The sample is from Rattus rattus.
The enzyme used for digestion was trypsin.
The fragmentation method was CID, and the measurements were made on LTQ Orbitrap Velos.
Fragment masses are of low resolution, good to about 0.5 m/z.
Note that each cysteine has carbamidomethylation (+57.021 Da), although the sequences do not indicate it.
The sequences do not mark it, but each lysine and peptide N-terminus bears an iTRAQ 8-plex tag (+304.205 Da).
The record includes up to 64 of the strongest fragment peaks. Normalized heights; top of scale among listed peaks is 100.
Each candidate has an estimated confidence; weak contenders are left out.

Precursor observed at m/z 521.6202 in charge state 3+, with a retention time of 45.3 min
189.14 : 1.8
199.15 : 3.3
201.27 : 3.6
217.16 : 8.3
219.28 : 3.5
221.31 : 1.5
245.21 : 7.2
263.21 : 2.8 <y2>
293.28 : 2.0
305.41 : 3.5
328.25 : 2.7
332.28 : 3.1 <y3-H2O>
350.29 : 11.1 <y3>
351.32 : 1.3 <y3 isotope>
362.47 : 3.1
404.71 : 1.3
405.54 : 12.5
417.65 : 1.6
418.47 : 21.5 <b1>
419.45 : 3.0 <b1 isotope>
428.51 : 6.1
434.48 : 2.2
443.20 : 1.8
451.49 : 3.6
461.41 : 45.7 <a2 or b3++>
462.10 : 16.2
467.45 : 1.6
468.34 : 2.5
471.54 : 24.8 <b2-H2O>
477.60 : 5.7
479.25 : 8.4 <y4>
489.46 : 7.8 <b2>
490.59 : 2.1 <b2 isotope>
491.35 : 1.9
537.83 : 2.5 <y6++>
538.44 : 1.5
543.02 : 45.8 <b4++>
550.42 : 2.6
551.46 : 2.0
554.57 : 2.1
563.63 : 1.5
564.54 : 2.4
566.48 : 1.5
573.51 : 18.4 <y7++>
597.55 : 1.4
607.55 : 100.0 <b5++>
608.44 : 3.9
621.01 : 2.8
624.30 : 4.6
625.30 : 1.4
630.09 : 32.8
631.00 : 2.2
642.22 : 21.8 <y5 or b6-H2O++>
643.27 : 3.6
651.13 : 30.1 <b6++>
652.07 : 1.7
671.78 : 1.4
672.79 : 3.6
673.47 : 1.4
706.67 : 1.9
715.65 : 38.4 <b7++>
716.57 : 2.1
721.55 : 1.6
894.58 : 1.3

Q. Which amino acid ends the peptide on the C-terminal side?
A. Aspartate, D.

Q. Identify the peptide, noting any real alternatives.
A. LAKYESED
Confidence in the match: 99%

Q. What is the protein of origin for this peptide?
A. Leucine zipper transcription factor-like protein 1 (Lztfl1, Q562C6, Rattus norvegicus), residues 292 to 299.

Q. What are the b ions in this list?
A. b1, b2, b4, b5, b6 and b7.